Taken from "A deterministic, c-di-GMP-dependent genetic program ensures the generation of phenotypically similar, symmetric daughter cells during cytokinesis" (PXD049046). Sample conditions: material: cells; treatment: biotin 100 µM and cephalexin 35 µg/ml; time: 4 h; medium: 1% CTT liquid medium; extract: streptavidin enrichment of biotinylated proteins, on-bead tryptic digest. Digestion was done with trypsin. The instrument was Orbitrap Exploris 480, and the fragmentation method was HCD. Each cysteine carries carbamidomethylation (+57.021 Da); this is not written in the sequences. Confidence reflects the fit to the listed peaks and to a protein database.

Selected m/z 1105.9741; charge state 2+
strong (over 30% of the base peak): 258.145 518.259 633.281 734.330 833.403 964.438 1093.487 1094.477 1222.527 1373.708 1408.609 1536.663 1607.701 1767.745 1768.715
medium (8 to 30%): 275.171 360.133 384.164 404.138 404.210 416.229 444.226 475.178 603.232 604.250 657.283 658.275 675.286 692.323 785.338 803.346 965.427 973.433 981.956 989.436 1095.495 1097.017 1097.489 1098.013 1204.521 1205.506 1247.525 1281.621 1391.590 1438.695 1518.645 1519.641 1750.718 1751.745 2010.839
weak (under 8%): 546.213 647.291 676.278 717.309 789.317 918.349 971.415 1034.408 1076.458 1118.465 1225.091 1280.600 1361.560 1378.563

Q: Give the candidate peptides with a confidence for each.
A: TVGWCAQWEEMVTDNEQK (very high)

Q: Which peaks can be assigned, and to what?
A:
y2 275.17
y3 404.21
y4 518.26
y5 633.28
y6 734.33
y7 833.40
y8 964.44
y9 1093.49
y10 1222.53
y11 1408.61
y12 1536.66
y13 1607.70
y14 1767.75
y16 2010.84
b3 258.15
b4 444.23
b5 604.25
b6 675.29
b7 803.35
b8 989.44
b9 1118.47
b10 1247.53
b11 1378.56
y6-NH3 717.31
y9-NH3 1076.46
y10-H2O 1204.52
y10-NH3 1205.51
y11-NH3 1391.59
y12-H2O 1518.65
y12-NH3 1519.64
y14-NH3 1750.72
b6-H2O 657.28
b7-H2O 785.34
b8-H2O 971.42
a4 416.23
internal CAQ 360.13
internal GWC 404.14
internal GWCA 475.18
internal WCAQ 546.21

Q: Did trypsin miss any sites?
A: None were missed.

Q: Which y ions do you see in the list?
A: y2, y3, y4, y5, y6, y7, y8, y9, y10, y11, y12, y13, y14 and y16.